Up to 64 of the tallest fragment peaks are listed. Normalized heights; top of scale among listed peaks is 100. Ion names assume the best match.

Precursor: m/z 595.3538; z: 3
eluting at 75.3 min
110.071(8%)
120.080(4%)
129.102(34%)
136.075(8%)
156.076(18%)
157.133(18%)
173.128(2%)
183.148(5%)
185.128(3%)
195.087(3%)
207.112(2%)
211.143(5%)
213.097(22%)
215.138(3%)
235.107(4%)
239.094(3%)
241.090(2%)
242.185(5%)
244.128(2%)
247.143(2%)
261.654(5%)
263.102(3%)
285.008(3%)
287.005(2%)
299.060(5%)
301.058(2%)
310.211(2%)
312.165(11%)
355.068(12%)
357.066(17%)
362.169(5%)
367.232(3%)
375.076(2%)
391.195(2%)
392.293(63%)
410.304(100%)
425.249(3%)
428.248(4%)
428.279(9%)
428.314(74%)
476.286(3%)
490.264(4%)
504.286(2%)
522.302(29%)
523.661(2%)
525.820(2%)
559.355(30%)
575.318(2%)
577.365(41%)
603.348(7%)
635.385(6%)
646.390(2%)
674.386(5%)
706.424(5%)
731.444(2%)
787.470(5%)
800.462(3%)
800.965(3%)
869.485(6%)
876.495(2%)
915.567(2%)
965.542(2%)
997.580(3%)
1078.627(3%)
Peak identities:
110.071  immonium H
120.080  immonium F
136.075  immonium Y
156.076  y1
157.133  a2
185.128  b2
195.087  y2-H2O
213.097  y2
261.654  y5(2+)
310.211  internal-PLV
312.165  y3
362.169  internal-DFV
367.232  internal-PLVG
391.195  internal-KDF
425.249  y4
428.248  b4
476.286  internal-LKYA
490.264  internal-KDFV
522.302  y5
575.318  b5
635.385  y6
646.390  a6
674.386  b6
706.424  y7
787.470  b7
800.462  y14(2+)
800.965  y14(2+) iso1
869.485  y8
915.567  b8
997.580  y9
1078.627  b9
Assignment: AIKDFVLKYALPLVGH
ID confidence: 99%
Alternatives: none
PTMs: none
Calculated mass: 1783.0396 Da
Error: -0.0 ppm
Intensity explained: 31%
Protein: Protein disulfide-isomerase A4 (PDIA4, P13667)
Position in protein: 384-399
Neutral mass: 1783.040 Da

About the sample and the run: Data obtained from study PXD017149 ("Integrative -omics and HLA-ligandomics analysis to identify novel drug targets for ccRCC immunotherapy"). The sample was obtained from Homo sapiens. Conditions of this sample: material: tumor tissue; clinical group: clear cell renal cell carcinoma; extract: HLA class II peptides (Tü39 and L243 immunoprecipitation). Data were acquired on peptides that had not been treated with a protease. Spectra were recorded on LTQ Orbitrap using HCD fragmentation.